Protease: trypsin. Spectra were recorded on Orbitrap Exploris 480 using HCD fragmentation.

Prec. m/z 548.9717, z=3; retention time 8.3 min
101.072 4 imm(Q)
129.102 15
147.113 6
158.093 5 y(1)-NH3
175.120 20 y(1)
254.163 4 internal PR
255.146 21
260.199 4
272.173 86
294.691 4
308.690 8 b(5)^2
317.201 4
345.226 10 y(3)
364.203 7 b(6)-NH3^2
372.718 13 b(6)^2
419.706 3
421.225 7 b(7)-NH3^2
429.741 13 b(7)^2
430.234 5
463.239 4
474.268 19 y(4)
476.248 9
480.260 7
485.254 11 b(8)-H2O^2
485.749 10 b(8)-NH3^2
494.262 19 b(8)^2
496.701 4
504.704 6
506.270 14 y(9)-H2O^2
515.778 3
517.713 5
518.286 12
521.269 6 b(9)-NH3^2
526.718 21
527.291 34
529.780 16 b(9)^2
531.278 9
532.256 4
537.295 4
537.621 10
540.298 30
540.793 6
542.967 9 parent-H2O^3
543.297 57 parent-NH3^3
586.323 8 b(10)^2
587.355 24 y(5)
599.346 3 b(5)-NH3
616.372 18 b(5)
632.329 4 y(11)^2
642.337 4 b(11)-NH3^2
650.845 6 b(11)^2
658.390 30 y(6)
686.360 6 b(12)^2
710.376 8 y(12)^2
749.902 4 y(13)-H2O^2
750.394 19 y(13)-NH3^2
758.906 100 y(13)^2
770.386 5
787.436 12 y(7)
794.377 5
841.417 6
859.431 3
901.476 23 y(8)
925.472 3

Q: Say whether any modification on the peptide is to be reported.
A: None.

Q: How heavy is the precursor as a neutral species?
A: First m/z − 1.00728, then × 3: 1643.893 Da.

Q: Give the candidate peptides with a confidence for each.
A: {"KPRPHQNEALEAVR": "high"}

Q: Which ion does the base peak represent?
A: m/z 758.906 is y(13)^2: the last 13 residues (PRPHQNEALEAVR), charge 2+.

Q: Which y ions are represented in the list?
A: y1, y3, y4, y5, y6, y7, y8, y11, y12 and y13.